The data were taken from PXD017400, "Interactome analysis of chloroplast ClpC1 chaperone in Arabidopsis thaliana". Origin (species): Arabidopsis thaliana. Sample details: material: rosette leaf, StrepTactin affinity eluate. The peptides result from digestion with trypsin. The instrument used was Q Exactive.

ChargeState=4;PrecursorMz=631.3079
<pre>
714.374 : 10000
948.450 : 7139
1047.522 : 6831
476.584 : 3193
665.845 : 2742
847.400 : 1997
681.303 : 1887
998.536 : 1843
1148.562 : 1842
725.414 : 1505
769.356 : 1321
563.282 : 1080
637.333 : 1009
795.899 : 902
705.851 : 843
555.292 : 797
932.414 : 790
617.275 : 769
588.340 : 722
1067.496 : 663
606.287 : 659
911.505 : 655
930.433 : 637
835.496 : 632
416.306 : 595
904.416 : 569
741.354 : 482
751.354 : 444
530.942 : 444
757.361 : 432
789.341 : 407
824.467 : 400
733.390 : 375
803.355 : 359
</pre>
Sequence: YTGGQVYYYPGFQSSVHGDKLR 99%
Modified residues: none | Molecular formula: C116H164N30O34 | Monoisotopic mass: 2521.2026 Da | Precursor error: -0.1 ppm | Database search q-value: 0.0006 | Order not shown by the fragments: Y1-V6, F12-Q13, G18-D19, K20-R22
Interpreted peaks: y3 at 416.306 | y13^3 at 476.584 | y14^3 at 530.942 | y10-NH3^2 at 555.292 | y5 at 588.340 | b6 at 606.287 | y11^2 at 637.333 | y12^2 at 665.845 | y13-NH3^2 at 705.851 | y13^2 at 714.374 | y6 at 725.414 | a7 at 741.354 | b7-H2O at 751.354 | b7 at 769.356 | y14^2 at 795.899 | y7 at 824.467 | a8 at 904.416 | y8 at 911.505 | b8 at 932.414 | y9 at 998.536